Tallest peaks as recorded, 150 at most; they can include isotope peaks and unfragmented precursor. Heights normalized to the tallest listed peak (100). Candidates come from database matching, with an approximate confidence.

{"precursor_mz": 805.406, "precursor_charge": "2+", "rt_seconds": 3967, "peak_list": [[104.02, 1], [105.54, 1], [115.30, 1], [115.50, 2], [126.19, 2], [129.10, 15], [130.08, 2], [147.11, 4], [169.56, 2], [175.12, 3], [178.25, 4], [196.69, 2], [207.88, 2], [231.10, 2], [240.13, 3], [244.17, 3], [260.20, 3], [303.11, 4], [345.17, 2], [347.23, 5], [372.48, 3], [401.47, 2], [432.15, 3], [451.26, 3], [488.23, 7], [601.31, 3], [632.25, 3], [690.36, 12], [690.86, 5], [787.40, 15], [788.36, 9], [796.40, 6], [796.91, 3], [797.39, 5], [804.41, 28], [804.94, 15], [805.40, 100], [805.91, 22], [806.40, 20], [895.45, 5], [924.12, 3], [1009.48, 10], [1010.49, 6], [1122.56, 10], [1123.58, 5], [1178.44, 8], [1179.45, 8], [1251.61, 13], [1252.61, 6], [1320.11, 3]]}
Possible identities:
1) TEKEINNGEFTSIK - near certain
PTMs: none
Calculated mass: 1608.7995 Da
Cleavages seen: 8 of 13
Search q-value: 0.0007
Measured neutral mass: 1608.797 Da
Annotated peaks: 147.11 y1 +K, 260.20 y2 +I, 347.23 y3 +S, 895.45 y8, 1009.48 y9 +N, 1122.56 y10 +I, 1251.61 y11 +E, 690.36 y12++ +K, 231.10 b2 +TE, 488.23 b4 +KE, 601.31 b5 +I, 129.10 y1-H2O, 130.08 y1-NH3, 796.40 prec-H2O++, 805.40 prec++, 690.86 y12++ isotope, 796.91 prec-H2O++ isotope, 805.91 prec++ isotope, 1010.49 y9 isotope, 1252.61 y11 isotope

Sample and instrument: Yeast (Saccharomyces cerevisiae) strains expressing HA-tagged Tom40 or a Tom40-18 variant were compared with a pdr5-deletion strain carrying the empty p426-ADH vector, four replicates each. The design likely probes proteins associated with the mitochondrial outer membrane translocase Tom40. Sample conditions: organism: Saccharomyces cerevisiae. Protein cleavage by trypsin. Fragment ions were generated by HCD.